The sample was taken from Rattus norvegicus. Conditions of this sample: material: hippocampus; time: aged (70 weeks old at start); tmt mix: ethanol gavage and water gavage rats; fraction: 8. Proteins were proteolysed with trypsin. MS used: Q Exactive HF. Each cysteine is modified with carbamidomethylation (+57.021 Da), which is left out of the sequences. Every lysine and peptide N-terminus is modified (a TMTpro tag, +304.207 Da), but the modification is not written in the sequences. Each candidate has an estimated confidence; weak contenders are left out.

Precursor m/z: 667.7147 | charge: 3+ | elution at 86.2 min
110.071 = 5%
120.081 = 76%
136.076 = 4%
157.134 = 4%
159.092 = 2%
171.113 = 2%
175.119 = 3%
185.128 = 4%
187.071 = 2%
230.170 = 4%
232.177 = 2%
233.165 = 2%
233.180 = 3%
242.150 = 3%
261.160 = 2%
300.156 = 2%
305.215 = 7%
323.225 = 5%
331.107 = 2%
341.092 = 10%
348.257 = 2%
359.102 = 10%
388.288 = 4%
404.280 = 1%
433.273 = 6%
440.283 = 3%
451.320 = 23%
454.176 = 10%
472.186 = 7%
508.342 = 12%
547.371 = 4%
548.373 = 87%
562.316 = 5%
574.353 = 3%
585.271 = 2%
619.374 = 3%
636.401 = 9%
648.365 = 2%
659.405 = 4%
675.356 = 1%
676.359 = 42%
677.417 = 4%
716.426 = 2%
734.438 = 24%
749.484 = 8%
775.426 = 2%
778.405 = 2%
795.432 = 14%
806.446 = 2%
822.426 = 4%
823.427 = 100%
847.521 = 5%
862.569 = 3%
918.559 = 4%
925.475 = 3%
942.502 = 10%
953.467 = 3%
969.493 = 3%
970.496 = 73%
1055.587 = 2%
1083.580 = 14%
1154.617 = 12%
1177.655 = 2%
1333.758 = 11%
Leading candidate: QENFFIALGEPK [high]
Theoretical neutral mass: 2000.1228 Da; Error: -0.3 ppm; Neutral mass: 2000.122 Da; Residues the ladder does not order: none
Peaks accounted for:
110.071 = 5% "?"
120.081 = 76% "immonium F"
136.076 = 4% "?"
157.134 = 4% "int. IA-28"
159.092 = 2% "?"
171.113 = 2% "int. LG"
175.119 = 3% "?"
185.128 = 4% "int. IA"
187.071 = 2% "int. GE"
230.170 = 4% "?"
232.177 = 2% "?"
233.165 = 2% "int. FI-28"
233.180 = 3% "?"
242.150 = 3% "int. ALG"
261.160 = 2% "int. FI"
300.156 = 2% "int. LGE"
305.215 = 7% "intact tag"
323.225 = 5% "?"
331.107 = 2% "?"
341.092 = 10% "?"
348.257 = 2% "?"
359.102 = 10% "?"
388.288 = 4% "?"
404.280 = 1% "?"
433.273 = 6% "b1"
440.283 = 3% "?"
451.320 = 23% "y1"
454.176 = 10% "?"
472.186 = 7% "?"
508.342 = 12% "?"
547.371 = 4% "?"
548.373 = 87% "y2"
562.316 = 5% "b2"
574.353 = 3% "?"
585.271 = 2% "?"
619.374 = 3% "?"
636.401 = 9% "?"
648.365 = 2% "a3"
659.405 = 4% "y3-18"
675.356 = 1% "?"
676.359 = 42% "b3"
677.417 = 4% "y3"
716.426 = 2% "y4-18"
734.438 = 24% "y4"
749.484 = 8% "?"
775.426 = 2% "?"
778.405 = 2% "?"
795.432 = 14% "a4"
806.446 = 2% "?"
822.426 = 4% "?"
823.427 = 100% "b4"
847.521 = 5% "y5"
862.569 = 3% "?"
918.559 = 4% "y6"
925.475 = 3% "?"
942.502 = 10% "a5"
953.467 = 3% "b5-17"
969.493 = 3% "?"
970.496 = 73% "b5"
1055.587 = 2% "a6"
1083.580 = 14% "b6"
1154.617 = 12% "b7"
1177.655 = 2% "?"
1333.758 = 11% "?"